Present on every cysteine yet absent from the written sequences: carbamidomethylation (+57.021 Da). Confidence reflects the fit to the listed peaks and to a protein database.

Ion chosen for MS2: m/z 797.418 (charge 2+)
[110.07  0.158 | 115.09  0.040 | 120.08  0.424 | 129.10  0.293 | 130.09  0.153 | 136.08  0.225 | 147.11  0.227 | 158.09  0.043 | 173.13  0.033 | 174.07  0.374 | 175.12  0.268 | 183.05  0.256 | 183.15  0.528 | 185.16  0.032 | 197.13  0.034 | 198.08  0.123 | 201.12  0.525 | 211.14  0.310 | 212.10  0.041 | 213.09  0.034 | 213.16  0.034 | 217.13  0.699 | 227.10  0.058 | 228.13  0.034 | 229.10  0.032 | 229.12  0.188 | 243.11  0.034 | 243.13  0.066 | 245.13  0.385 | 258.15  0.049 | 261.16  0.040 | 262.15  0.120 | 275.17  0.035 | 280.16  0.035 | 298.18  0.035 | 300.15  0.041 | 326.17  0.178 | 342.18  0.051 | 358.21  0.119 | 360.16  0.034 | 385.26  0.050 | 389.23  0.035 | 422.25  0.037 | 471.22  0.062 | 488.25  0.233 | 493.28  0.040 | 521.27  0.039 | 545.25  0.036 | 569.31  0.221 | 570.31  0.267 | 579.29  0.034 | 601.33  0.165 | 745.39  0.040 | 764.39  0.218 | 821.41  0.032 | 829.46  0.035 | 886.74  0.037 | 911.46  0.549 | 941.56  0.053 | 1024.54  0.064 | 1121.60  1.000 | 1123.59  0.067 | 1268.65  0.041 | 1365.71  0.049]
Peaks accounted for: y1+ 175.12, y2+ 262.15, y4+ 488.25, y5+ 601.33, y6+ 764.39, y7+ 911.46, y8+ 1024.54, y9+ 1121.60, y10+ 1268.65, y11+ 1365.71, b2+ 229.12, b3+ 326.17, y1-NH3+ 158.09, y2-NH3+ 245.13, y4-NH3+ 471.22, a2+ 201.12, a3+ 298.18, internal IP-CO 183.15, internal IP 211.14, internal PE 227.10, internal IF 261.16, internal PFP 342.18, internal IPF 358.21, internal PIFY 521.27, imm. F 120.08, imm. Y 136.08
Rank 1: DIPFPIFYLPESR (0.99)
Mods: none
Bonds covered: 10 of 12
Precursor neutral mass: 1592.821 Da

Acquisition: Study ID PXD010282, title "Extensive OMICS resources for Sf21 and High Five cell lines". The study covers Spodoptera frugiperda and Trichoplusia ni. Experimental condition: strain: Sf21; material: cells; extract: tryptic peptides, high pH reversed-phase prefractionated; method: MaxQuant Andromeda peak list, HCD FTMS. Proteolysis was carried out with trypsin. Where isotope peaks gave a fragment's charge, it was converted to its singly charged m/z.